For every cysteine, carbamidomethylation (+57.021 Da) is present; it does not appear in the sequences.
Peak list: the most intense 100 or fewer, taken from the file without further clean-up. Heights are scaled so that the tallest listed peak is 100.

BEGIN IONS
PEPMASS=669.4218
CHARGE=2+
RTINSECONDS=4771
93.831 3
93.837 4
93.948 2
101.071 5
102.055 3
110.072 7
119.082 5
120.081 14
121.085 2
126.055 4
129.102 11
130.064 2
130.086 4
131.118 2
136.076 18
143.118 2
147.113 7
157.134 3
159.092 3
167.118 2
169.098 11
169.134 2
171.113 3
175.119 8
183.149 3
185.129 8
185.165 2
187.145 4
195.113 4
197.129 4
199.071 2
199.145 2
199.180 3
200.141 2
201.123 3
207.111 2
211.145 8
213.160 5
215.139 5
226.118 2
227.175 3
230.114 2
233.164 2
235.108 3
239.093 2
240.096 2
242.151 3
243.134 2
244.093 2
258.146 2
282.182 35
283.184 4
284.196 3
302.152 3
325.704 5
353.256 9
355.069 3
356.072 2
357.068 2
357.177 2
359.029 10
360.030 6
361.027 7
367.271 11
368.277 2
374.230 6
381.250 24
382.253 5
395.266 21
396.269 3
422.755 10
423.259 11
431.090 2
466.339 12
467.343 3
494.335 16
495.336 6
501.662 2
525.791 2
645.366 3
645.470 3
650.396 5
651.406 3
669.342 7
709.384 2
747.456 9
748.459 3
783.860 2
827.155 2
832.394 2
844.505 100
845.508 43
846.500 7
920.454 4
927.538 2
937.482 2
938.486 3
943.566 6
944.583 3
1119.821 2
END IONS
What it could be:
1. LPALVPPPPPALR	very strong
Elemental formula: C65H108N16O14 | Mass error: +4.4 ppm | Explained intensity: 54% | Cleavages seen: 7 of 12 | Protein's organism: Mus musculus | Order not fixed by the main ion series: L1-P2, P8-L12
Matched peaks: 844.51 -> y8, 845.51 -> y8 13C, 282.18 -> b3, 381.25 -> PALV internal, 395.27 -> b4, 494.34 -> b5, 466.34 -> a5, 367.27 -> a4, 422.76 -> y8^2, 747.46 -> y7, 211.15 -> b2, 175.12 -> y1, 943.57 -> y9, 374.23 -> y7^2, 495.34 -> b5 13C, 325.70 -> y6^2, 382.25 -> PALV internal 13C, 650.40 -> y6, 283.18 -> b3 13C, 467.34 -> a5 13C, 284.20 -> ALV internal, 183.15 -> a2, 748.46 -> y7 13C, 396.27 -> b4 13C, 368.28 -> a4 13C

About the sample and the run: Sample: Mus musculus. Cleavage enzyme: trypsin. Setup: Q Exactive, HCD.